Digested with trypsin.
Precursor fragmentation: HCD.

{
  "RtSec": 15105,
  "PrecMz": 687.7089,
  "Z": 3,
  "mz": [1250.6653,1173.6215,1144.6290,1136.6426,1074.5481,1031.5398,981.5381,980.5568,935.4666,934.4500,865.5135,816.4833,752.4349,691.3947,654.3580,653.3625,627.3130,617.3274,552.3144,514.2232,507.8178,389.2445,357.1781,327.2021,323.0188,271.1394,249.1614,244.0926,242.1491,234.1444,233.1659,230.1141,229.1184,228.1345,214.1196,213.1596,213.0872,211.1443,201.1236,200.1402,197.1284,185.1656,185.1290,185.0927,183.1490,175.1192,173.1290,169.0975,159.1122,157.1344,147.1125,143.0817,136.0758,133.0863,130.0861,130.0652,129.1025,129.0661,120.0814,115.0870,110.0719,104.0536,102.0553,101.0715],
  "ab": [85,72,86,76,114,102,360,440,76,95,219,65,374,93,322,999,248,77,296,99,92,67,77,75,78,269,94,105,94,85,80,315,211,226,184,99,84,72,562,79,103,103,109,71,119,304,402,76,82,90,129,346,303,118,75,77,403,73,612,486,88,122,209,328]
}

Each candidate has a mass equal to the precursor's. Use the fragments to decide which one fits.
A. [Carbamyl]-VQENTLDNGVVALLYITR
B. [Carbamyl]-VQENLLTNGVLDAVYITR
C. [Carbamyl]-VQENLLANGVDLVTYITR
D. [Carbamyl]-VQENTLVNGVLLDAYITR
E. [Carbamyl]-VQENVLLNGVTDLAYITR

[Carbamyl]-VQENLLANGVDLVTYITR, candidate C. Per candidate, the matched b and y ions number 6 for A, 7 for B, 13 for C, 6 for D and 6 for E.

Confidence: 99%
What each peak is:
y5+	653.3625
a1+	115.0870
y8+	980.5568
y6+	752.4349
b1+	143.0817
imm(Q)	101.0715
y1+	175.1192
imm(Y)	136.0758
y4+	552.3144
b2+	271.1394
b5+	627.3130
y7+	865.5135
imm(E)	102.0553
b4+	514.2232
y11+	1250.6653
internal ENL	357.1781
y11-NH3++	617.3274
y10+	1136.6426
y3+	389.2445